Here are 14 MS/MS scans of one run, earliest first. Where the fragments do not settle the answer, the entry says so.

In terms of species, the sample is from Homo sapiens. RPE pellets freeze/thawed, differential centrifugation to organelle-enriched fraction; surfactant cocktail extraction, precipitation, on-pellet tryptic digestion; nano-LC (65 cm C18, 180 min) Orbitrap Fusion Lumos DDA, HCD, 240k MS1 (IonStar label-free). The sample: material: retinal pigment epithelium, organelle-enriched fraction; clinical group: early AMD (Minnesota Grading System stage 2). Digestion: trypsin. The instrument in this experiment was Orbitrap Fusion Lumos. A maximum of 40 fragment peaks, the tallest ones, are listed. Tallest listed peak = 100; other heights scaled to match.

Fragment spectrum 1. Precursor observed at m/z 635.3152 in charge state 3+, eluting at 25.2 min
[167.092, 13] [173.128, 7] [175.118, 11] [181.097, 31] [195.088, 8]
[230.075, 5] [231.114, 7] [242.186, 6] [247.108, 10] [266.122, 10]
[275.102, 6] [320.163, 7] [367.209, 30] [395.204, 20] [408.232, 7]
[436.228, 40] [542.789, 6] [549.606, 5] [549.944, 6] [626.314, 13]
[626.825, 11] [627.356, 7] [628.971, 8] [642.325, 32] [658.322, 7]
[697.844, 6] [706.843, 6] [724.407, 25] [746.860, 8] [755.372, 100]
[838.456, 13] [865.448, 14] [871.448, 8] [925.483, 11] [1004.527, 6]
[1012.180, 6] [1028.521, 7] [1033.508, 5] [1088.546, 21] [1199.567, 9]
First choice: SLGHPEPLSN[Deamidated]GRPQGNSR
Estimated confidence: 0.90
Runners-up: -
Calculated mass: 1902.9296 Da
Identified fragments: y1 (175.118); y6 (658.322); y8 (871.448); y8^2 (436.228); y12^2 (642.325); y13^2 (706.843); y14^2 (755.372); y15^3 (549.606); b4 (395.204); b10 (1033.508); y13-18^2 (697.844); y14-17^2 (746.860); a2 (173.128); a4 (367.209); internal-GH-28 (167.092); internal-GH (195.088); y15^3 iso1 (549.944)

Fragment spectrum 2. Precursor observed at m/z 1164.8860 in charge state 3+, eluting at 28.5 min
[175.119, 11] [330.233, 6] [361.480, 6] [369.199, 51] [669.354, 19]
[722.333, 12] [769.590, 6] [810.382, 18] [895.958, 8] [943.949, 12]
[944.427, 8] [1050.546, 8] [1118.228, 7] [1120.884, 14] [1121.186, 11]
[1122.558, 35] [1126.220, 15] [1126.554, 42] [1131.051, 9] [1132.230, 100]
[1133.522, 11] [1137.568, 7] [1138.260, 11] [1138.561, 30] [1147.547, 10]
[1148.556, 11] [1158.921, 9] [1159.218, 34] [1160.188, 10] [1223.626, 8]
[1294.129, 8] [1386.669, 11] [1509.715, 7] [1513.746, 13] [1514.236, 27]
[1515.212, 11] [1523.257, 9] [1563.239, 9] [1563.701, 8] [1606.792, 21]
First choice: RRS[Phospho]LEPAENVHGAGGGAFPASQTPSKPASADGHR
Estimated confidence: 0.85
Runners-up: -
Calculated mass: 3491.6444 Da
Identified fragments: y1 (175.119); y3 (369.199); y8 (810.382); y11 (1122.558); y12 (1223.626); y15 (1509.715); y16 (1606.792); y24^2 (1131.051); b5 (722.333); b9 (1133.522); b18^2 (943.949); b15-98 (1513.746); precursor-98^3 (1132.230); precursor-17^3 (1159.218)

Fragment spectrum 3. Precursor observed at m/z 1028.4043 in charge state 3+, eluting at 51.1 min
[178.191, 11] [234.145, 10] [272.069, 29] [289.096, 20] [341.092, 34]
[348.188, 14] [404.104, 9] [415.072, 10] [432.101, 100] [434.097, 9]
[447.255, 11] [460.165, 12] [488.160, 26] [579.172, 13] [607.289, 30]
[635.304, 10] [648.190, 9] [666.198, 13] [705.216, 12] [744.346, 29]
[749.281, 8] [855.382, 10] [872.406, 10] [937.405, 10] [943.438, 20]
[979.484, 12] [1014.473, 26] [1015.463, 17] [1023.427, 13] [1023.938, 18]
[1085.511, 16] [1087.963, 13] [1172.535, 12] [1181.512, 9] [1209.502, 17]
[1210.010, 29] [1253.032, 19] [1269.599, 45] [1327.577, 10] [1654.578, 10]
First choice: C[Carbamidomethyl]Q[Ammonia-loss]C[Carbamidomethyl]FSGWEGDRC[Carbamidomethyl]QC[Carbamidomethyl]PSAAAQHC[Carbamidomethyl]VNSK
Estimated confidence: 0.75
Runners-up: -
Identified fragments: y2 (234.145); y3 (348.188); y4 (447.255); y5 (607.289); y6 (744.346); y7 (872.406); y8 (943.438); y9 (1014.473); y10 (1085.511); y11 (1172.535); y12 (1269.599); y12^2 (635.304); y16^2 (937.405); y18^2 (1023.427); y19^2 (1087.963); y21^2 (1209.502); y22^2 (1253.032); b2 (272.069); b3 (432.101); b4 (579.172); b5 (666.198); b13 (1654.578); y7-17 (855.382); b3-17 (415.072); b5-18 (648.190); b6-18 (705.216); a3 (404.104); internal-C[Carbamidomethyl]Q (289.096); y18^2 iso1 (1023.938); y21^2 iso1 (1210.010)

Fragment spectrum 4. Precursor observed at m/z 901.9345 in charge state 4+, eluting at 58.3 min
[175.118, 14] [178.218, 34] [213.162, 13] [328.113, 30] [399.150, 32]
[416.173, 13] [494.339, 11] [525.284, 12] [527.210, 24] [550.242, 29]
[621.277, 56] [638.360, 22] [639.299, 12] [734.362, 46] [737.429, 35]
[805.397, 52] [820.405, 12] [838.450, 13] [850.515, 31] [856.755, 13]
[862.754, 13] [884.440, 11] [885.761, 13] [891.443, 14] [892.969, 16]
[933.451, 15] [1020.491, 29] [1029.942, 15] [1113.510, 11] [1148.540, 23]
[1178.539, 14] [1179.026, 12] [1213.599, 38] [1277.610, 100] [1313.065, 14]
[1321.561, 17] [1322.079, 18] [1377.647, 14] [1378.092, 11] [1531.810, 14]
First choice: KNNPAIVIIGNNGQIHYDHQN[Deamidated]DGASQALASC[Carbamidomethyl]QR
Estimated confidence: 0.40
Runners-up: KNNPAIVIIGNN[Deamidated]GQIHYDHQNDGASQALASC[Carbamidomethyl]QR (0.30); KNNPAIVIIGNNGQIHYDHQ[Deamidated]NDGASQALASC[Carbamidomethyl]QR (0.10)
The peaks do not settle the modification site.
Identified fragments (best match): y1 (175.118); y4 (550.242); y5 (621.277); y6 (734.362); y7 (805.397); y8 (933.451); y9 (1020.491); y11 (1148.540); y18^2 (1029.942); y21^2 (1179.026); y24^2 (1321.561); y25^2 (1378.092); b5 (525.284); b6 (638.360); b7 (737.429); b8 (850.515); b25^3 (891.443); y24-17^2 (1313.065); internal-IV (213.162)

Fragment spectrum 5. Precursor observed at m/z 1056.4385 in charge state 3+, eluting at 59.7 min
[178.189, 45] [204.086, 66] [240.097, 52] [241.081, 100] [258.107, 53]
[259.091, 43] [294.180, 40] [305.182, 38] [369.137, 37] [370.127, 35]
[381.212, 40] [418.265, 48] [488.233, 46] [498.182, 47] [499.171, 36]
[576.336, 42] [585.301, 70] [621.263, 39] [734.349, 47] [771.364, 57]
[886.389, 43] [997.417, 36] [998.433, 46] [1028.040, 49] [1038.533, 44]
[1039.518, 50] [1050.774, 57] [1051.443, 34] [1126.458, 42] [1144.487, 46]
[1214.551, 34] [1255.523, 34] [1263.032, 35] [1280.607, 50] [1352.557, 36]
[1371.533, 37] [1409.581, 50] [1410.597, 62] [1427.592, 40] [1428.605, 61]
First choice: QEEEQDLDGEKGPSSEGPEEE[Dehydrated]DGEGFSFK
Estimated confidence: 0.25
Runners-up: QEEEQDLDGEKGPSSEGPEEED[Dehydrated]GEGFSFK (0.10)
The peaks do not settle the modification site.
Identified fragments (best match): y2 (294.180); y3 (381.212); y5 (585.301); y7 (771.364); y8 (886.389); y9 (997.417); y10 (1126.458); y12 (1352.557); y13 (1409.581); b2 (258.107); b2-18 (240.097); b2-17 (241.081); b3-18 (369.137); b3-17 (370.127); b4-18 (498.182); b4-17 (499.171); internal-EE (259.091)

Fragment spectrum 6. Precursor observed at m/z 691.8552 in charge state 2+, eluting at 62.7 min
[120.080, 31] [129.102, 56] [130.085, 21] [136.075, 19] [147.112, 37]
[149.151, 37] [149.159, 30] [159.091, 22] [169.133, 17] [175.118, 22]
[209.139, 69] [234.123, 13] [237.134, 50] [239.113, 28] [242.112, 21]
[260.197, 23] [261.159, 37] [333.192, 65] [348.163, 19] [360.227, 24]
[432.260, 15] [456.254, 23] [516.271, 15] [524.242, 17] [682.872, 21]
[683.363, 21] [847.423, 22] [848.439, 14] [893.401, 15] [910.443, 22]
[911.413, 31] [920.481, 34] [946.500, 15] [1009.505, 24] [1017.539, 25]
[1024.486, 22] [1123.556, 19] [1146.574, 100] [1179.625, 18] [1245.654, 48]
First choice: HVEAVYIDIAD[Dehydrated]R
Estimated confidence: 0.85
Runners-up: -
Calculated mass: 1381.6990 Da
Identified fragments: y1 (175.118); y4 (456.254); y7 (847.423); y8 (946.500); y9 (1017.539); y10 (1146.574); y11 (1245.654); b2 (237.134); b3-18 (348.163); a2 (209.139); immonium Y (136.075)

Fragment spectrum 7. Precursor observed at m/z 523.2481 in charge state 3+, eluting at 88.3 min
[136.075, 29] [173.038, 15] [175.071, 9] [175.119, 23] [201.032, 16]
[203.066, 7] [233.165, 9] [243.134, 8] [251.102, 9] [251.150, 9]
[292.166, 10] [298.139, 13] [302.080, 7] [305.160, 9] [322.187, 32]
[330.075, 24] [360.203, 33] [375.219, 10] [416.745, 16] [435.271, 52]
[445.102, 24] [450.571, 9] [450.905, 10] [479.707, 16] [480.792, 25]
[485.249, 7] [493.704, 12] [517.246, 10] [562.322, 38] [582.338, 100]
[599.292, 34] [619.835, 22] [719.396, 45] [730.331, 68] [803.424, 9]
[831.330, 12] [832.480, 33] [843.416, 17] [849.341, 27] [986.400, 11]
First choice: C[Pyro-carbamidomethyl]GEDYKLHFIFR
Estimated confidence: 0.75
Runners-up: -
Identified fragments: y1 (175.119); y2 (322.187); y3 (435.271); y4 (582.338); y5 (719.396); y5^2 (360.203); y6 (832.480); y6^2 (416.745); y7^2 (480.792); y8^2 (562.322); y9^2 (619.835); b2 (201.032); b3 (330.075); b4 (445.102); b7 (849.341); b8 (986.400); b8^2 (493.704); y2-17 (305.160); b7-18 (831.330); a2 (173.038); a3 (302.080); precursor-18^3 (517.246); internal-LH (251.150); internal-YK (292.166); immonium Y (136.075)

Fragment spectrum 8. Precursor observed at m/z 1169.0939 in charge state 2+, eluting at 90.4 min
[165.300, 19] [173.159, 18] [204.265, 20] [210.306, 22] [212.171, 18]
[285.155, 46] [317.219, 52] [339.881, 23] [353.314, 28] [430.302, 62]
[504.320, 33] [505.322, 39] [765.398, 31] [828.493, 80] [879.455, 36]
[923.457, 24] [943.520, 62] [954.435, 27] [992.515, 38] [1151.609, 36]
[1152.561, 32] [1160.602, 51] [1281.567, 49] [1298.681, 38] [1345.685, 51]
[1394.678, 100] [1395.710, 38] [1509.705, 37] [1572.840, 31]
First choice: NGLLTEHNIC[Carbamidomethyl]EIN[Deamidated]GQNVIGLK
Estimated confidence: 0.90
Runners-up: -
Calculated mass: 2336.1794 Da
Identified fragments: y3 (317.219); y4 (430.302); y8 (828.493); y9 (943.520); y12 (1345.685); b3 (285.155); b7 (765.398); b9 (992.515); b10 (1152.561); b11 (1281.567); b12 (1394.678); b13 (1509.705); b17^2 (954.435); precursor-17^2 (1160.602)

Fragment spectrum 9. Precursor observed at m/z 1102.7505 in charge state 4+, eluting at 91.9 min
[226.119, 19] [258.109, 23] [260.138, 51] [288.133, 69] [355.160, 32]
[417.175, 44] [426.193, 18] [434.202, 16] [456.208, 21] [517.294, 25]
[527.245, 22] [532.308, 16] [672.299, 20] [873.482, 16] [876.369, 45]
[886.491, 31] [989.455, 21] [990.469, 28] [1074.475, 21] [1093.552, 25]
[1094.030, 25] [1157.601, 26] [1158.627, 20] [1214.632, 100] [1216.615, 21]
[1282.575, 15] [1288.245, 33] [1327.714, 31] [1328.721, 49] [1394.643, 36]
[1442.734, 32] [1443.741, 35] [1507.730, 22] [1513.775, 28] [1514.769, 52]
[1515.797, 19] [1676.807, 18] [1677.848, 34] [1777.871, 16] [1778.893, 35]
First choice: TWEQPSQSASFTHMPQSPNVFNEHMTNSTMSPGTVGQSLK selected as M+2
Estimated confidence: 0.55
Runners-up: -
Identified fragments: y5 (532.308); y9 (886.491); y15 (1507.730); y26^2 (1394.643); b2 (288.133); b3 (417.175); y20-18^2 (1074.475); a2 (260.138); internal-EQP (355.160)

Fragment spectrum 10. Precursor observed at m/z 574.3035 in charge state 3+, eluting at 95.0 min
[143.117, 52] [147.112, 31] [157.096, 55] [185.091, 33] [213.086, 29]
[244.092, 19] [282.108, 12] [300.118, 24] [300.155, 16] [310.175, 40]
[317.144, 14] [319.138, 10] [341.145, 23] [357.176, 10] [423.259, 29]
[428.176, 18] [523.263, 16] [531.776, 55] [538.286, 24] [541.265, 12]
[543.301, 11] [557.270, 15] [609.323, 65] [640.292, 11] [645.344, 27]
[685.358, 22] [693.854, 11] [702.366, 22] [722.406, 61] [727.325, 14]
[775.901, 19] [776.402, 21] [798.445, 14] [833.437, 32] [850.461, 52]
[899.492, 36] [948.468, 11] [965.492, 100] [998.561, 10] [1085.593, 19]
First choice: GIFNGFSVTLKED[Dehydrated]GVR
Estimated confidence: 0.80
Runners-up: GIFNGFSVTLKE[Dehydrated]DGVR (0.10)
The peaks do not settle the modification site.
Identified fragments (best match): y5 (557.270); y6 (685.358); y7 (798.445); y8 (899.492); y9 (998.561); y10 (1085.593); y10^2 (543.301); y12^2 (645.344); y13^2 (702.366); y14^2 (775.901); y13-17^2 (693.854); a2 (143.117); internal-FNG (319.138); y14^2 iso1 (776.402)

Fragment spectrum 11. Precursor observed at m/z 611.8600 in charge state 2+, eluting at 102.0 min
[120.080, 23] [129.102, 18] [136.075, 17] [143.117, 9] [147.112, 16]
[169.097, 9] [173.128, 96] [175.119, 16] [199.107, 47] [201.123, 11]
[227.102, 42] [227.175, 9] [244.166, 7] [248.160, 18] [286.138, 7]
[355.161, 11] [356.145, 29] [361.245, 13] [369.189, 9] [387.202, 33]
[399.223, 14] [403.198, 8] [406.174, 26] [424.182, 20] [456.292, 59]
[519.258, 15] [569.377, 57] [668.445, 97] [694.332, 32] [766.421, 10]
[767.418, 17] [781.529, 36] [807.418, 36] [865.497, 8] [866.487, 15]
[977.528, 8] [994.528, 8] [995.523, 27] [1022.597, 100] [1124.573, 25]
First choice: SID[Dehydrated]GSIVLPLAR
Estimated confidence: 0.80
Runners-up: SIDGS[Dehydrated]IVLPLAR (0.10)
The peaks do not settle the modification site.
Identified fragments (best match): y1 (175.119); y4 (456.292); y5 (569.377); y6 (668.445); y7 (781.529); y10 (1022.597); b2 (201.123); b4 (355.161); b5-18 (424.182); a2 (173.128)

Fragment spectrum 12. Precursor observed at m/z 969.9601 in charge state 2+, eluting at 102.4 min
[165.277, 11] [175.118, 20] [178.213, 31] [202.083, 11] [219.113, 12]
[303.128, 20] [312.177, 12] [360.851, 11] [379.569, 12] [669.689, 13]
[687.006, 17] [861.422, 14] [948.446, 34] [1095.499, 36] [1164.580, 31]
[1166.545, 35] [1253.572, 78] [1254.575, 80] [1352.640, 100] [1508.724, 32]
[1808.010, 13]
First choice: SNTQGVVSAFSTMMSVHR
Estimated confidence: 0.99
Runners-up: -
Calculated mass: 1937.9088 Da
Identified fragments: y1 (175.118); y2 (312.177); y7 (861.422); y8 (948.446); y9 (1095.499); y10 (1166.545); y11 (1253.572); y12 (1352.640); y14 (1508.724); b2 (202.083); b3 (303.128); internal-AF (219.113); y11 iso1 (1254.575)

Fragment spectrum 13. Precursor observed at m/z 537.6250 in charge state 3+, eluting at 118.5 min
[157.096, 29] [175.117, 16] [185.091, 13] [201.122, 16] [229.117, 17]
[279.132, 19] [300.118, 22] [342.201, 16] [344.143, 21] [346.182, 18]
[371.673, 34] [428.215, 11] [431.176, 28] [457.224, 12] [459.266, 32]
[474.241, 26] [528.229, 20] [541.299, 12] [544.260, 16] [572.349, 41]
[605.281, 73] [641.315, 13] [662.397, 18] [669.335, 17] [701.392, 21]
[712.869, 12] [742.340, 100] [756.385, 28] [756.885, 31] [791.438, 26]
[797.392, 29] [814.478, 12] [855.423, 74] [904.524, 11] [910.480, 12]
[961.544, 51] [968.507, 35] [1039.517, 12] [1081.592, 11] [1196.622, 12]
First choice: N[Deamidated]GVHFLQLELINGR
Estimated confidence: 0.95
Runners-up: -
Calculated mass: 1609.8576 Da
Identified fragments: y1 (175.117); y3 (346.182); y4 (459.266); y5 (572.349); y6 (701.392); y7 (814.478); b6 (669.335); b7 (797.392); b8 (910.480); b9 (1039.517)

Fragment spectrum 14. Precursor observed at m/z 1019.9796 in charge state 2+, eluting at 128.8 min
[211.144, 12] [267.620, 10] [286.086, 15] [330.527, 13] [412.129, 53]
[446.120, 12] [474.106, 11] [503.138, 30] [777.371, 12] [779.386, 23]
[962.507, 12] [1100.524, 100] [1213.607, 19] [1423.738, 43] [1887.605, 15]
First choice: C[Pyro-carbamidomethyl]AAC[Carbamidomethyl]GLPILPPEGSDETIR
Estimated confidence: 0.40
Runners-up: -
Identified fragments: y7 (777.371); y10 (1100.524); y11 (1213.607); y13 (1423.738); b3 (286.086); b4 (446.120); b5 (503.138); internal-LP (211.144)